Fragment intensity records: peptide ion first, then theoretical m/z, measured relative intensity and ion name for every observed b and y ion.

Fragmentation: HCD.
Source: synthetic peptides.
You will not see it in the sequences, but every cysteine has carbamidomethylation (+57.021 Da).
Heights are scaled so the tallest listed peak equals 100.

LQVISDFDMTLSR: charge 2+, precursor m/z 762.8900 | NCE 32
175.119: 5 [y1+]
242.150: 100 [b2+]
262.151: 3 [y2+]
341.218: 36 [b3+]
375.235: 3 [y3+]
454.302: 1 [b4+]
476.283: 4 [y4+]
607.323: 22 [y5+]
722.350: 8 [y6+]
869.419: 23 [y7+]
984.445: 15 [y8+]
1071.478: 69 [y9+]
1184.562: 54 [y10+]
1283.630: 56 [y11+]

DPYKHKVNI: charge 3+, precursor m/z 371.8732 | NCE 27
132.102: 28 [y1+]
213.087: 13 [b2+]
246.145: 8 [y2+]
305.687: 8 [y5++]
369.735: 8 [y6++]
376.150: 4 [b3+]
385.203: 10 [b6++]
434.737: 100 [b7++]
451.266: 44 [y7++]
473.308: 15 [y4+]
491.759: 41 [b8++]
499.793: 77 [y8++]
504.245: 4 [b4+]
610.367: 29 [y5+]
641.304: 2 [b5+]
738.462: 11 [y6+]
769.399: 2 [b6+]
868.468: 5 [b7+]
901.525: 5 [y7+]

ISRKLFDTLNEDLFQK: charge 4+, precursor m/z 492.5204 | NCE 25
147.113: 14 [y1+]
201.123: 8 [b2+]
211.624: 5 [y3++]
268.166: 12 [y4++]
275.171: 17 [y2+]
321.187: 5 [b8+++]
325.679: 2 [y5++]
357.224: 2 [b3+]
373.240: 2 [b6++]
390.200: 2 [y6++]
396.896: 2 [b10+++]
422.240: 100 [y3+]
430.753: 6 [b7++]
439.910: 5 [b11+++]
447.222: 3 [y7++]
478.253: 4 [b12+++]
481.277: 68 [b8++]
485.319: 1 [b4+]
535.324: 61 [y4+]
537.819: 62 [b9++]
594.840: 60 [b10++]
598.404: 3 [b5+]
650.351: 45 [y5+]
659.362: 32 [b11++]
716.875: 78 [b12++]
745.472: 3 [b6+]
773.417: 8 [b13++]
779.393: 13 [y6+]
846.951: 2 [b14++]
860.499: 4 [b7+]
893.436: 5 [y7+]
961.547: 3 [b8+]

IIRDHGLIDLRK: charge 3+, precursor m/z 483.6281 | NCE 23
147.113: 3 [y1+]
227.175: 2 [b2+]
266.166: 3 [y4++]
318.185: 28 [b5++]
322.708: 7 [y5++]
346.696: 66 [b6++]
379.250: 3 [y6++]
403.238: 100 [b7++]
407.761: 24 [y7++]
416.298: 51 [y3+]
459.780: 24 [b8++]
476.290: 21 [y8++]
498.303: 12 [b4+]
517.293: 65 [b9++]
531.325: 42 [y4+]
611.854: 19 [y10++]
635.362: 20 [b5+]
644.409: 59 [y5+]
651.886: 6 [b11++]
668.396: 12 [y11++]
692.384: 13 [b6+]
757.493: 9 [y6+]
805.468: 9 [b7+]
814.515: 13 [y7+]

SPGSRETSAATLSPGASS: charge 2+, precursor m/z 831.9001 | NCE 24
242.114: 1 [b3+]
418.193: 100 [y5+]
505.225: 35 [y6+]
523.249: 3 [b11++]
579.791: 3 [b12++]
618.309: 2 [y7+]
623.307: 9 [b13++]
671.833: 1 [b14++]
700.344: 5 [b15++]
715.337: 2 [b7+]
719.357: 4 [y8+]
735.863: 12 [b16++]
779.379: 9 [b17++]
790.394: 2 [y9+]
802.369: 2 [b8+]
873.406: 4 [b9+]
944.443: 8 [b10+]
1045.491: 5 [b11+]
1158.575: 25 [b12+]
1245.607: 50 [b13+]

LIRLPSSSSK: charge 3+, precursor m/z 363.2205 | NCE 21
147.113: 3 [y1+]
192.142: 1 [b3++]
204.608: 1 [y4++]
227.175: 4 [b2+]
234.145: 3 [y2+]
248.684: 4 [b4++]
296.650: 5 [y6++]
297.210: 7 [b5++]
321.177: 6 [y3+]
340.726: 4 [b6++]
383.277: 5 [b3+]
408.209: 14 [y4+]
431.243: 74 [y8++]
487.785: 100 [y9++]
495.241: 13 [y5+]
496.361: 15 [b4+]
592.294: 6 [y6+]
680.445: 2 [b6+]

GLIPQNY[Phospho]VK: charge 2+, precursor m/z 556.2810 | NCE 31
147.113: 4 [y1+]
171.113: 12 [b2+]
284.197: 5 [b3+]
414.686: 84 [y6++]
471.228: 7 [y7++]
489.211: 5 [y3+]
603.254: 12 [y4+]
731.312: 2 [y5+]
828.365: 100 [y6+]
941.449: 2 [y7+]

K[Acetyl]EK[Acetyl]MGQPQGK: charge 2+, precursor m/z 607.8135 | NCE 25
147.113: 10 [y1+]
204.134: 25 [y2+]
300.155: 38 [b2+]
332.193: 4 [y3+]
429.246: 100 [y4+]
458.239: 9 [y8++]
470.261: 59 [b3+]
557.304: 5 [y5+]
601.301: 26 [b4+]
614.326: 49 [y6+]
658.323: 3 [b5+]
745.366: 47 [y7+]
786.381: 61 [b6+]
915.472: 62 [y8+]
1011.493: 16 [b8+]
1044.514: 14 [y9+]

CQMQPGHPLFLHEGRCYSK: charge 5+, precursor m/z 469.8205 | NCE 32
147.113: 22 [y1+]
199.108: 7 [y3++]
234.145: 9 [y2+]
289.096: 51 [b2+]
346.159: 10 [y8+++]
383.854: 2 [y9+++]
385.684: 14 [y6++]
420.137: 23 [b3+]
450.206: 24 [y7++]
470.571: 4 [y11+++]
502.922: 38 [y12+++]
518.735: 69 [y8++]
525.236: 3 [b9++]
548.196: 12 [b4+]
548.609: 19 [y13+++]
557.239: 4 [y4+]
567.616: 4 [y14+++]
575.277: 33 [y9++]
599.967: 32 [y15+++]
648.811: 72 [y10++]
705.353: 39 [y11++]
753.880: 100 [y12++]
770.361: 25 [y6+]
850.920: 3 [y14++]
899.404: 33 [y7+]
1036.463: 15 [y8+]
1149.547: 4 [y9+]

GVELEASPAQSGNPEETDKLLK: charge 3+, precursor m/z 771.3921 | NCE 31
147.113: 9 [y1+]
157.097: 63 [b2+]
260.197: 10 [y2+]
286.140: 52 [b3+]
373.281: 7 [y3+]
399.224: 9 [b4+]
501.376: 11 [y4+]
528.266: 4 [b5+]
536.798: 9 [y9++]
593.819: 1 [y10++]
599.304: 4 [b6+]
616.403: 3 [y5+]
622.330: 1 [y11++]
665.846: 4 [y12++]
686.336: 3 [b7+]
717.451: 7 [y6+]
729.875: 8 [y13++]
765.394: 9 [y14++]
813.920: 100 [y15++]
846.493: 6 [y7+]
857.436: 42 [y16++]
892.955: 31 [y17++]
957.476: 24 [y18++]
975.536: 2 [y8+]
1014.018: 18 [y19++]
1069.516: 3 [b11+]
1072.589: 35 [y9+]
1078.540: 6 [y20++]
1186.631: 4 [y10+]
1243.653: 12 [y11+]
1330.685: 19 [y12+]
1458.743: 3 [y13+]
1529.781: 2 [y14+]
1626.833: 5 [y15+]

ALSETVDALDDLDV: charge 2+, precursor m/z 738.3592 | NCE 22
118.086: 27 [y1+]
185.128: 13 [b2+]
233.113: 100 [y2+]
576.251: 20 [y5+]
601.319: 33 [b6+]
689.335: 22 [y6+]
716.346: 24 [b7+]
760.372: 12 [y7+]
787.383: 25 [b8+]
875.399: 15 [y8+]
900.467: 20 [b9+]
1015.494: 16 [b10+]
1130.521: 33 [b11+]
1243.605: 22 [b12+]
1358.632: 18 [b13+]

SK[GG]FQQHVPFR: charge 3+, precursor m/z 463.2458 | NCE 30
175.119: 9 [y1+]
210.124: 2 [y3++]
322.187: 2 [y2+]
328.187: 6 [y5++]
330.177: 5 [b2+]
392.217: 3 [y6++]
419.240: 100 [y3+]
435.714: 10 [b6++]
456.246: 5 [y7++]
477.246: 3 [b3+]
485.249: 1 [b7++]
518.309: 25 [y4+]
529.780: 78 [y8++]
605.304: 2 [b4+]
650.849: 3 [y9++]
655.367: 18 [y5+]
733.363: 3 [b5+]
783.426: 11 [y6+]
870.422: 2 [b6+]
911.485: 3 [y7+]
1058.553: 2 [y8+]